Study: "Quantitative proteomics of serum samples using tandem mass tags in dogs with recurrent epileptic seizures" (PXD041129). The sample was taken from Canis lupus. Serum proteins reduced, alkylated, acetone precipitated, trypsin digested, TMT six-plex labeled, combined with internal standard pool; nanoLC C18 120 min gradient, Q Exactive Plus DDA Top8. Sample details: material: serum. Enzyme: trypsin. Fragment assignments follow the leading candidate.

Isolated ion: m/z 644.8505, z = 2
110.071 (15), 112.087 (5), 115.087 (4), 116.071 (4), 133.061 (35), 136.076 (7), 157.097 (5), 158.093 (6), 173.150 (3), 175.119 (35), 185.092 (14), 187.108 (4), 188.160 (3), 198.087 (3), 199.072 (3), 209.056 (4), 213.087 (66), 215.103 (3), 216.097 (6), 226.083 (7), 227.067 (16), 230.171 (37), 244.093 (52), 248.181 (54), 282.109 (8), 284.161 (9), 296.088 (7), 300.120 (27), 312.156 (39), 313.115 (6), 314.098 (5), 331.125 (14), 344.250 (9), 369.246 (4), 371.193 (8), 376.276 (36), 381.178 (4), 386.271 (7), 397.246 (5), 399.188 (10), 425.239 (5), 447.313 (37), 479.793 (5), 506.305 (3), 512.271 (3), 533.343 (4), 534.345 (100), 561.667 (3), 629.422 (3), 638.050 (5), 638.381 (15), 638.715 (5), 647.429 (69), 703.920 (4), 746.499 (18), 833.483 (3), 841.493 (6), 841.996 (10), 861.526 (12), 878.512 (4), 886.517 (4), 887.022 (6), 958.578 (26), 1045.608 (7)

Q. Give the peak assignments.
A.
mz,ion
376.276,y1 +K(tmt)
447.313,y2 +A
534.345,y3 +S
647.429,y4 +L
746.499,y5 +V
861.526,y6 +D
958.578,y7 +P
479.793,y7(2+)
1045.608,y8 +S
244.093,b2 +DQ
331.125,b3 +S
629.422,y4-18
226.083,b2-18
227.067,b2-17
313.115,b3-18
314.098,b3-17
216.097,a2
157.097,internal SP-28
185.092,internal SP
187.108,internal DV-28
213.087,internal PD
215.103,internal DV
282.109,internal SPD-18
300.120,internal SPD
312.156,internal PDV
399.188,internal SPDV
425.239,internal PDVL
512.271,internal PDVLS
230.171,whole tag

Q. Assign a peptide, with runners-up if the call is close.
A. DQSPDVLSAK(tmt)
Confidence: confident
Competing matches: -

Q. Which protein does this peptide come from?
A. Inter-alpha-trypsin inhibitor heavy chain 4 (ITIH4, A0A8C0M760), residues 568 to 577.